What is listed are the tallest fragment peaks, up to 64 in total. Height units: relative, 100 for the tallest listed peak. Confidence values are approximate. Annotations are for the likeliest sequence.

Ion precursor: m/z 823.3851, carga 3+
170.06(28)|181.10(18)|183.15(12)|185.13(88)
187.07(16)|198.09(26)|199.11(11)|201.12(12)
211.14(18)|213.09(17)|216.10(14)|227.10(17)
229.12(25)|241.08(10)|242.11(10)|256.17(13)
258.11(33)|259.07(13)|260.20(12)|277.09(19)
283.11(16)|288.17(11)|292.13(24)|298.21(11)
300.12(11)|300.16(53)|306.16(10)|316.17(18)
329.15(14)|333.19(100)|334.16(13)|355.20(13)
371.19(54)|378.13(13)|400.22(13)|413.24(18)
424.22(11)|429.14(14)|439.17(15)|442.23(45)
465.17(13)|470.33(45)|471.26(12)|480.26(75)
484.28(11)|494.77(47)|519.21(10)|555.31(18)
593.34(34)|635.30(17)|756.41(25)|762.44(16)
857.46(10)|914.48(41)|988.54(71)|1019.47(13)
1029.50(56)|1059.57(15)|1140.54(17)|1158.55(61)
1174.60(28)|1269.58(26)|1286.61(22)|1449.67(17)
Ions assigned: 185.13 is b2 | 187.07 is internal DA | 201.12 is internal ID-CO | 229.12 is internal ID | 258.11 is internal QE | 259.07 is internal EM(ox)-H2O | 277.09 is internal EM(ox) | 292.13 is internal YQ | 298.21 is b3 | 300.16 is internal AID | 306.16 is internal FW-CO | 316.17 is y2-NH3 | 333.19 is y2 | 334.16 is internal FW | 371.19 is internal AIDA | 378.13 is internal TEM(ox) | 413.24 is b4 | 424.22 is internal YLF | 439.17 is internal M(ox)YQ | 465.17 is internal STEM(ox) | 480.26 is y3 | 484.28 is b5 | 555.31 is b6 | 593.34 is y4 | 756.41 is y5 | 857.46 is y6 | 914.48 is y7 | 1019.47 is b10 | 1029.50 is y8 | 1140.54 is y9-H2O | 1158.55 is y9 | 1269.58 is y10-NH3 | 1286.61 is y10 | 1449.67 is y11
Sequences that fit:
#1 LAIDAASTEM(ox)YQEDGTYLFWK, almost certain, 99%
Modified residues: oxidation on M10
Formula: C112H162N24O37S
Share of listed intensity explained: 62%
Bonds covered: 15 of 20
Source protein: Enolase (eno, A3DBQ5)
Protein positions: 242-262
Species: Acetivibrio thermocellus
Precursor neutral mass: 2467.133 Da

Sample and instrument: Sample conditions: organism: SEM1b microbial consortium (Ruminiclostridium thermocellum, Coprothermobacter proteolyticus, Methanothermobacter thermautotrophicus and others); material: cells from culture; medium: spruce cellulose medium; time: 23 h. Protease for the digest: trypsin. MS/MS on Q Exactive, fragmentation by HCD.